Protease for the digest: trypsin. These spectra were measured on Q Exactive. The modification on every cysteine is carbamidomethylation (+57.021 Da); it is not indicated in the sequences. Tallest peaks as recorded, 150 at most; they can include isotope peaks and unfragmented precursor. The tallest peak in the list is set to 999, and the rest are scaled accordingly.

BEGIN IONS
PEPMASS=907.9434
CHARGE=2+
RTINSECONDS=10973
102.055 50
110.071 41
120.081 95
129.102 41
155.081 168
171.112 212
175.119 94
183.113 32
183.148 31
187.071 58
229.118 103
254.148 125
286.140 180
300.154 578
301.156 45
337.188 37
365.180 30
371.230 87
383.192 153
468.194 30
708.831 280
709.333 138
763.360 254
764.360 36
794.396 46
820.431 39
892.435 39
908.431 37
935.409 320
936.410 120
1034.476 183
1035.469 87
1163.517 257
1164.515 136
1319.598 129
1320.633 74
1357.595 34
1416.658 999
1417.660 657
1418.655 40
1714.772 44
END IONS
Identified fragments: 102.055 Imm-E, 120.081 Imm-F, 155.081 PG internal, 171.112 b2, 175.119 y1, 187.071 GE internal, 229.118 EV internal, 254.148 VPG internal, 286.140 GEV internal, 300.154 b3, 301.156 b3 isotope, 383.192 GEVP internal, 708.831 y12 2+, 709.333 y12 2+ isotope, 763.360 y5, 764.360 y5 isotope, 935.409 y7, 936.410 y7 isotope, 1034.476 y8, 1163.517 y9, 1164.515 y9 isotope, 1319.598 y11, 1416.658 y12, 1417.660 y12 isotope, 1418.655 y12 2nd isotope
Interpretation: IGEVPGVEVGDMFYFR - 99%
PTMs: none
Calculated monoisotopic mass: 1813.8709 Da
Bonds covered: 9 of 15
Order taken from the database: I1-G2, G6-V7, G10-D11, M12-F15